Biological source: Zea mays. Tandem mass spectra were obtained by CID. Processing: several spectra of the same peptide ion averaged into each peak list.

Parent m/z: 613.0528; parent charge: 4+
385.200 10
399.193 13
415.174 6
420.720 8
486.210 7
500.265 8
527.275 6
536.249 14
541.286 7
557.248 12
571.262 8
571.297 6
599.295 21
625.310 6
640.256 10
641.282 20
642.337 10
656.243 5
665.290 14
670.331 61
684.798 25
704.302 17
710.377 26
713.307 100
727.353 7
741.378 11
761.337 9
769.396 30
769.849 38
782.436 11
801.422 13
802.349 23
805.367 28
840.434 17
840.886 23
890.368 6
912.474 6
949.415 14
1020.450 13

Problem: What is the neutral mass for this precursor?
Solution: 2448.182 Da, where the mass equals 4 times (m/z − 1.00728).

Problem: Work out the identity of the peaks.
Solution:
mz,ion
399.193,y3+
536.249,y4+
665.290,y5+
802.349,y6+
949.415,y7+
1020.450,y8+
641.282,y11++
684.798,y12++
713.307,y13++
769.849,y14++
805.367,y15++
840.886,y16++
599.295,b6+
670.331,b7+
769.396,b8+
840.434,b9+
704.302,y13-H2O++
761.337,y14-NH3++
571.297,a6+
642.337,a7+
415.174,internal EEGV

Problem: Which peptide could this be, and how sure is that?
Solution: IEEGVAAVAALGSGGFAFHEHHDK (0.99)

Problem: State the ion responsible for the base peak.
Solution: That's y13++ at m/z 713.307, in other words the last 13 residues (GSGGFAFHEHHDK), charge 2+.